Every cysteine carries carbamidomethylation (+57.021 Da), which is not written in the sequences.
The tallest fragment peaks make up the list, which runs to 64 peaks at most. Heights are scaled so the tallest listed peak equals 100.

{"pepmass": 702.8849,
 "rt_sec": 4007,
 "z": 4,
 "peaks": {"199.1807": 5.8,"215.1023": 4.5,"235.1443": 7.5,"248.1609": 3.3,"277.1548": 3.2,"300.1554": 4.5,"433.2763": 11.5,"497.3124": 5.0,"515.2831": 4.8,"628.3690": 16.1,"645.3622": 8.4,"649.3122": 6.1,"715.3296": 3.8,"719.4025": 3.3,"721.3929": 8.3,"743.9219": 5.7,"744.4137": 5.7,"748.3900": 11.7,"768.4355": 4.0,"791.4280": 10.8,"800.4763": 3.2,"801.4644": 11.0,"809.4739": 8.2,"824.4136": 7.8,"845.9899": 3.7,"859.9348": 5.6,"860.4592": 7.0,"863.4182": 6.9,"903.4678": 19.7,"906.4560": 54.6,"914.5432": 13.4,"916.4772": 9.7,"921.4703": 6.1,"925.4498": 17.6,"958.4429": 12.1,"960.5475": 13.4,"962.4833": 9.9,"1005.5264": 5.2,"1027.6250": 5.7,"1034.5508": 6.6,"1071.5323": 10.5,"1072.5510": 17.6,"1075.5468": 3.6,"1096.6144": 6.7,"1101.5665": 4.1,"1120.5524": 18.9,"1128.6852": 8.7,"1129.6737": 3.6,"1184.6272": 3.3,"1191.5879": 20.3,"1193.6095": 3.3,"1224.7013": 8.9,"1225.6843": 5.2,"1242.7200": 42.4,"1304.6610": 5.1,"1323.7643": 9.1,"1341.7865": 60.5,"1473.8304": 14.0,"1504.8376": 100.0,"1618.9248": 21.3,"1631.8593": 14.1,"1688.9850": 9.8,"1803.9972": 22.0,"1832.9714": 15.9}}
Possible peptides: {"SAVKELYDVDALYVNTLIRPN(+0.98)GTKK": "highly likely"}
PTMs: deamidation on N21
Elemental formula: C126H206N32O40
Calculated mass: 2807.5069 Da
Order not shown by the fragments: S1-E5, P20-N21, G22-K25
Explained peaks: 433.28 is y4; 645.36 is y6 +PN(+0.98); 801.46 is y7 +R; 914.54 is y8 +I; 1027.63 is y9 +L; 1128.69 is y10 +T; 1242.72 is y11 +N; 1341.79 is y12 +V; 1504.84 is y13 +Y; 809.47 is y14++ +L; 1688.99 is y15 +A; 1804.00 is y16 +D; 515.28 is b5; 628.37 is b6 +L; 791.43 is b7 +Y; 906.46 is b8 +D; 1005.53 is b9 +V; 1120.55 is b10 +D; 1191.59 is b11 +A; 1304.66 is b12 +L; 1224.70 is y11-H2O; 1225.68 is y11-NH3; 1323.76 is y12-H2O; 743.92 is y13-H2O++; 744.41 is y13-NH3++; 800.48 is y14-H2O++; 215.10 is int(DV); 277.15 is int(LY); 300.16 is int(DAL)

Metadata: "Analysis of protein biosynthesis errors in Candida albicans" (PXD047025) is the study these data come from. The sample derives from Candida albicans. Recorded for this sample: strain: T0; genotype: wild type; material: cells; medium: YPD; time: exponential phase (OD 1.0-1.5). The proteins were cleaved with trypsin. The experiment used Q Exactive as its mass spectrometer.